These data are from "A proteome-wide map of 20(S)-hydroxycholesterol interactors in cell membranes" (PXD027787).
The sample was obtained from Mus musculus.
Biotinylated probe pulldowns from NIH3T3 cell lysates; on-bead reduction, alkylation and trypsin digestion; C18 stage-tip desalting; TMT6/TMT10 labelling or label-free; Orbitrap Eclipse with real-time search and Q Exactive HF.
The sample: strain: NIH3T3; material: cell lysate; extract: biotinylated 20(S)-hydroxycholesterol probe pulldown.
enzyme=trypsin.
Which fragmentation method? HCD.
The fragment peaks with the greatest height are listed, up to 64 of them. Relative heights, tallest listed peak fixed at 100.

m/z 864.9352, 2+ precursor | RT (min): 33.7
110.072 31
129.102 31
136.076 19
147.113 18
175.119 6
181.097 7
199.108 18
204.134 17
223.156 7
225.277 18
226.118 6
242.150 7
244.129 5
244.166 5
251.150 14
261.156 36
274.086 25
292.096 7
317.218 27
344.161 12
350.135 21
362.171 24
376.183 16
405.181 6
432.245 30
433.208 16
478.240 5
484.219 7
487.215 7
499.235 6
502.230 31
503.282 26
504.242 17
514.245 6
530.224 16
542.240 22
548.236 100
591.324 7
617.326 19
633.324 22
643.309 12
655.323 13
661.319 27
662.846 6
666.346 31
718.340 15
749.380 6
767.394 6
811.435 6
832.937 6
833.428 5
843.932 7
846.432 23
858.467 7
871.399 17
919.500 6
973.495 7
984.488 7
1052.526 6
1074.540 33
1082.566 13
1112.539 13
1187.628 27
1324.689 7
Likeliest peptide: (+43.01)-TM(+15.99)LHLTDIQLQDNK
Chance of being right: 0.90
Mods: carbamylation on the N-terminus and oxidation on M2; Chemical formula: C72H121N21O26S; Calculated mass: 1727.8512 Da; Mass error: +2.7 ppm; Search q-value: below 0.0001
Ions assigned:
  110.072 immonium H
  129.102 y1-H2O+
  147.113 y1+
  244.129 y2-NH3+
  261.156 y2+
  274.086 b2-H2O+
  292.096 b2+
  376.183 y3+
  405.181 b3+
  478.240 b4-CH4SO+
  487.215 y4-NH3+
  504.242 y4+
  514.245 a4+
  542.240 b4+
  591.324 b5-CH4SO+
  617.326 y5+
  655.323 b5+
  662.846 y11++
  832.937 p-CH4SO++
  858.467 y7+
  871.399 b7+
  973.495 y8+
  984.488 b8+
  1074.540 y9+
  1112.539 b9+
  1187.628 y10+
  1324.689 y11+